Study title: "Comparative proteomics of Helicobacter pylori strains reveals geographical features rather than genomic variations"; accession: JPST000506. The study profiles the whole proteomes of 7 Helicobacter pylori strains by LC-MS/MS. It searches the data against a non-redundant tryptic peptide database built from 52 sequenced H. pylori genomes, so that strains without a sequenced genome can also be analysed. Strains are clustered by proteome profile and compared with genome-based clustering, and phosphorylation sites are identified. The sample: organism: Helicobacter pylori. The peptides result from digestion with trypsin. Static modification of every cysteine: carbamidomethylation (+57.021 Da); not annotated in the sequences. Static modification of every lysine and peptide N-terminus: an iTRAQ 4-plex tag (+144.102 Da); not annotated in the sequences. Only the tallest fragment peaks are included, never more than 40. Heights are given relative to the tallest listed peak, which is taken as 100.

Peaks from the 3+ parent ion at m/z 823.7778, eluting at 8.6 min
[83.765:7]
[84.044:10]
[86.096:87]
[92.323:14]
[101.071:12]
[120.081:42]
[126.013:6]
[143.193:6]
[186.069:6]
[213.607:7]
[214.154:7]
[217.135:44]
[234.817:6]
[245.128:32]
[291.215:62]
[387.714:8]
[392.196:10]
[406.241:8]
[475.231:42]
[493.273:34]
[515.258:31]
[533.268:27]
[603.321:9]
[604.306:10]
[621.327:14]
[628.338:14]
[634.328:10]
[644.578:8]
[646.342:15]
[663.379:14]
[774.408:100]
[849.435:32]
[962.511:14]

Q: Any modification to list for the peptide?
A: None.

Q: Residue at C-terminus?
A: Lysine (K)

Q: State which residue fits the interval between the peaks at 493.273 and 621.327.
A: The observed gap, 128.054, agrees with the residue mass of glutamine (Q), 128.059.

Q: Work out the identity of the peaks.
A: {"y1": 291.215, "y2": 406.241, "y3": 493.273, "y4": 621.327, "y6": 849.435, "y7": 962.511, "b4": 533.268, "b5": 646.342, "b6": 774.408, "y4-H2O": 603.321, "y4-NH3": 604.306, "b4-H2O": 515.258, "b5-H2O": 628.338, "internal PF": 245.128, "internal PFF": 392.196, "immonium E-H2O": 84.044, "immonium L/I": 86.096, "immonium Q": 101.071, "immonium F": 120.081}

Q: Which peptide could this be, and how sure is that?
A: ESATLQPFFTLQLDIQSDK, very strong, 99%

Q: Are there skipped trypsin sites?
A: None present.

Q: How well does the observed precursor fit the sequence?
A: Expected m/z 823.7754; deviation +3.0 ppm.

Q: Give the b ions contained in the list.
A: b4, b5 and b6.

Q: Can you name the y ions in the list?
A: y1, y2, y3, y4, y6 and y7.